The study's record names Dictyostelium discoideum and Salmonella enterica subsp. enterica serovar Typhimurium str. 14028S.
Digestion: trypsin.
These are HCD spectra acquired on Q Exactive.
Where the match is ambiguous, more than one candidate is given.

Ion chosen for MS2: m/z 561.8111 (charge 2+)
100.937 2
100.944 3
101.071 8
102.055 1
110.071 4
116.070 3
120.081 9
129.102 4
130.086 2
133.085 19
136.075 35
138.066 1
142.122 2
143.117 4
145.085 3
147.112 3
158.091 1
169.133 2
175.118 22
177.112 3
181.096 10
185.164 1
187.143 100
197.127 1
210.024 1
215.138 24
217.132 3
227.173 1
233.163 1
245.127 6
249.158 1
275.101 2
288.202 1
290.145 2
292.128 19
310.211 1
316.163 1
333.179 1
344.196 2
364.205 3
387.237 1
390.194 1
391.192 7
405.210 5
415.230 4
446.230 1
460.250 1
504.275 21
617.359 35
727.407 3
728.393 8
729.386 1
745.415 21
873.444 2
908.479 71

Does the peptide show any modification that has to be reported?
Modifications to report: none.

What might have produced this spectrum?
TIYQLLTDR, almost certain

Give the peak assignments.
101.071 [imm Q], 136.075 [imm Y], 158.091 [y1-NH3], 175.118 [y1], 187.143 [a2], 197.127 [b2-H2O], 215.138 [b2], 227.173 [LL internal], 290.145 [y2], 292.128 [YQ internal], 364.205 [y6-H2O++], 391.192 [y3], 405.210 [IYQ internal], 446.230 [y7-NH3++], 504.275 [y4], 617.359 [y5], 727.407 [y6-H2O], 728.393 [y6-NH3], 745.415 [y6], 908.479 [y7]

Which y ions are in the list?
y1, y2, y3, y4, y5, y6 and y7.

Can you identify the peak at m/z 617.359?
The ion at m/z 617.359 is y5, corresponding to the last 5 residues (LLTDR), charge 1+.

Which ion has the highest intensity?
Peak m/z 187.143 -> a2: the first 2 residues (TI), charge 1+, minus CO.